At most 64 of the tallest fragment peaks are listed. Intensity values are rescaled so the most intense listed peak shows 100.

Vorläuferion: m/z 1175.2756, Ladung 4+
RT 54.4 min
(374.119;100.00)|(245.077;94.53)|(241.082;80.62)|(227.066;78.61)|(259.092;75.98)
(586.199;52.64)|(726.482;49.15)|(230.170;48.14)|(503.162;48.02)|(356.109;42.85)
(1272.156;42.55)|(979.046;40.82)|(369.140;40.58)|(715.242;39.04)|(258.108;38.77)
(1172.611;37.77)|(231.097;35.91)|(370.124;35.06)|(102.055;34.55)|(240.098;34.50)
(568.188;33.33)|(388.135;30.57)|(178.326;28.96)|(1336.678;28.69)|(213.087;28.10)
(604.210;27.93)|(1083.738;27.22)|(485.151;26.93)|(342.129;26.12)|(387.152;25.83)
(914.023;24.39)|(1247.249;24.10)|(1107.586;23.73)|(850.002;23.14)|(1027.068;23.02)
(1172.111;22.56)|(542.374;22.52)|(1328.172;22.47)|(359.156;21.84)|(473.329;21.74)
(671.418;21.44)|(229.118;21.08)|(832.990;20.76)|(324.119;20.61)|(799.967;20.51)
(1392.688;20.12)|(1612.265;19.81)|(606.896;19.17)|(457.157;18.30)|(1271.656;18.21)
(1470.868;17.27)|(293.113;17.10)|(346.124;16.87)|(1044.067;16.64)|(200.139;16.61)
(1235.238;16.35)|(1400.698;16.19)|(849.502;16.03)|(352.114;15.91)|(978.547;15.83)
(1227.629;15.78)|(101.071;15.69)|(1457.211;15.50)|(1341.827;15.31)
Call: (ac)-MSDEETEQVEEQYEEEEEAQEEEEVQEEEK(tmt)PRPK(tmt) (high, 90%)
Modifications: acetylation on the N-terminus, a TMT 6/10/11-plex tag on K30 and a TMT 6/10/11-plex tag on K34
Calculated mass: 4697.0864 Da
Mass error: -2.8 ppm
Backbone bonds with an ion: 13 of 33
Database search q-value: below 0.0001
Protein: Isoform B2e17 of Troponin T, fast skeletal muscle (Tnnt3, Q9QZ47-8)
Protein's organism: Mus musculus
Observed mass: 4697.073 Da
Interpreted peaks: y2 at 473.329, y4 at 726.482, y5 at 1083.738, y5++ at 542.374, y6++ at 606.896, y7 at 1341.827, y7++ at 671.418, y8 at 1470.868, y9++ at 799.967, y10++ at 849.502, y11++ at 914.023, y12++ at 978.547, y14++ at 1107.586, y17++ at 1271.656, y19++ at 1400.698, imm. Q at 101.071, imm. E at 102.055, tag ion at 230.170, y10++ isotope at 850.002, y17++ isotope at 1272.156

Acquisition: Organism: Mus musculus. Experimental condition: strain: C57BL/6J; material: quadriceps muscle; extract: TiO2 phosphopeptide enrichment (acetyl-lysine flow-through); sex: female; mixed groups: young, aged, aged + Corylin, pooled reference. The peptides come from proteins digested with trypsin. Instrument of acquisition: Orbitrap Fusion Lumos.